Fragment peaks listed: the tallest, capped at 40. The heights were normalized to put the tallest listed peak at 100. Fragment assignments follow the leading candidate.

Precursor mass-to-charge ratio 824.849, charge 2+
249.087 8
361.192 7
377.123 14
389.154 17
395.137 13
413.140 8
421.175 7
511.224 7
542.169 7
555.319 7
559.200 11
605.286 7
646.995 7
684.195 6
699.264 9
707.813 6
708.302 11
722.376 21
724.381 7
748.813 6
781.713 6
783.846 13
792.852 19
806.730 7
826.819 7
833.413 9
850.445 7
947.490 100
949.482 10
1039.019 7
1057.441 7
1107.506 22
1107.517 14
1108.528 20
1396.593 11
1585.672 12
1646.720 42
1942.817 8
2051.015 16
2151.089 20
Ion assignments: y6 = 722.38; y7 = 850.45; y8 = 947.49; y9 = 1107.52; y11++ = 707.81; b3 = 395.14; b4 = 542.17; y7-NH3 = 833.41; y11-H2O = 1396.59; b3-H2O = 377.12; b5-H2O = 684.20; precursor-CH4SO++ = 792.85
Top hit: FSC[+57.0215]M[+15.9949]C[+57.0215]PQGYEVVR
Est. probability: 0.99
Modified residues: carbamidomethylation on C3, oxidation on M4 and carbamidomethylation on C5
Organism: Mus musculus
Precursor neutral mass: 1647.683 Da

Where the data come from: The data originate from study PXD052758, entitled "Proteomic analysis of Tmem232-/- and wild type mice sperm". Organism of origin: Mus musculus. Conditions of this sample: material: sperm from caudal epididymis; time: 8 weeks old; multiplexed genotypes: Tmem232 knockout and wild type. Protein cleavage by trypsin. Instrument | timsTOF Pro. The software merged each recognised isotope cluster into one peak at charge 1.